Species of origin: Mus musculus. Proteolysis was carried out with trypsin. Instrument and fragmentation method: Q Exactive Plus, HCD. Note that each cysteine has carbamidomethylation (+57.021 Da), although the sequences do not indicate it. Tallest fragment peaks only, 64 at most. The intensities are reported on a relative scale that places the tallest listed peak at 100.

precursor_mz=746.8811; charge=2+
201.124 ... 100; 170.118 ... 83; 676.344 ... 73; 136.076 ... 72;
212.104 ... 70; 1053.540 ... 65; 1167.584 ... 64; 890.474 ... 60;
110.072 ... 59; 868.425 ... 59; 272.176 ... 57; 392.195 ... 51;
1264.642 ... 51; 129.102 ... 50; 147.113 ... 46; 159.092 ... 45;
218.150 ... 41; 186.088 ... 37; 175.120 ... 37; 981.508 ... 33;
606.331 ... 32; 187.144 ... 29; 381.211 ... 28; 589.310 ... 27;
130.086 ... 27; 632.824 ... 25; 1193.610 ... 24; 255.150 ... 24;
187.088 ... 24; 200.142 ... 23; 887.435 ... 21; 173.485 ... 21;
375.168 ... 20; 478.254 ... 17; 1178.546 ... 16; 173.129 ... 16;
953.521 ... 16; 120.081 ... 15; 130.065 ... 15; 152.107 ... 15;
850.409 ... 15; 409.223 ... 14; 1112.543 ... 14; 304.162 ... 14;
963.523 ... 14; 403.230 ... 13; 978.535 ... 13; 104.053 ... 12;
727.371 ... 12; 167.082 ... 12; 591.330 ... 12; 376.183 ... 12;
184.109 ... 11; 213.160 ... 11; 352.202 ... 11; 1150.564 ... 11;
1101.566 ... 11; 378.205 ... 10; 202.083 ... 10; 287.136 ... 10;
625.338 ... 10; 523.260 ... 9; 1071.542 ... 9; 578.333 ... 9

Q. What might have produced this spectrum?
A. DIPNYK(hib)SWVER
Probability correct: 0.90

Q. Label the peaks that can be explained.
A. y1 at 175.120; y2 at 304.162; y3 at 403.230; y4 at 589.310; y5 at 676.344; y6 at 890.474; y7 at 1053.540; y8 at 1167.584; y9 at 1264.642; y9++ at 632.824; y2-NH3 at 287.136; y8-NH3 at 1150.564; a2 at 201.124; internal PNY at 375.168; imm. Y at 136.076; imm. W at 159.092